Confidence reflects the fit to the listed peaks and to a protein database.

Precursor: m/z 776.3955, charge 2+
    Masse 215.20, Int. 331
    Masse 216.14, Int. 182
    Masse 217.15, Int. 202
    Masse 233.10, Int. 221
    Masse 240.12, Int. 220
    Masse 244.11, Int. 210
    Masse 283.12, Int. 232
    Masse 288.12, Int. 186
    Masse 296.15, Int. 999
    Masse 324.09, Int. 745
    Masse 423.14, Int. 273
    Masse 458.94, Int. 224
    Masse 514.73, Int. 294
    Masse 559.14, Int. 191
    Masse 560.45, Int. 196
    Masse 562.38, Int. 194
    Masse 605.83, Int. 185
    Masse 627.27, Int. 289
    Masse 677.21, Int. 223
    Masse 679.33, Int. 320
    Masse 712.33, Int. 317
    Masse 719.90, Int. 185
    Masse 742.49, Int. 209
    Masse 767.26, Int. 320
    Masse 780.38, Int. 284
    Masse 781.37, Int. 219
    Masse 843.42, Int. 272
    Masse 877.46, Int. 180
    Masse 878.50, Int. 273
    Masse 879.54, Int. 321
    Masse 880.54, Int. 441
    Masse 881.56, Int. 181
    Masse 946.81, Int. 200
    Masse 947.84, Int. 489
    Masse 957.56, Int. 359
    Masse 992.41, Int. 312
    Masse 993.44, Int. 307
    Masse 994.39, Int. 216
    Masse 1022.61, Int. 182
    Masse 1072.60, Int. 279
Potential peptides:
* C(cam)YVGDNTDLIILR (99%)
Molecular formula: C67H110N18O22S | Monoisotopic mass: 1550.7763 Da | Explained intensity: 33% | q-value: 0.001 | Source protein: Adenylosuccinate lyase (Adsl, P54822) | Protein positions: 113-125 | Protein's organism: Mus musculus | Precursor neutral mass: 1550.776 Da | Stretches of unproven order: C1-Y2, D8-I11, L12-R13
Explained peaks:
288.12,y2+ +LR
742.49,y6+
843.42,y7+ +T
957.56,y8+ +N
1072.60,y9+ +D
324.09,b2+ +C(cam)Y
423.14,b3+ +V
605.83,y11-H2O++
296.15,a2+
767.26,precursor-H2O++

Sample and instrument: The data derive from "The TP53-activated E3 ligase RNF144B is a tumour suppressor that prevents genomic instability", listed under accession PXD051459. The analysed material came from Mus musculus. Protease: trypsin. Spectra were acquired by HCD fragmentation; the instrument was Orbitrap Eclipse. Low-resolution MS/MS; allow 0.5 m/z on fragment masses.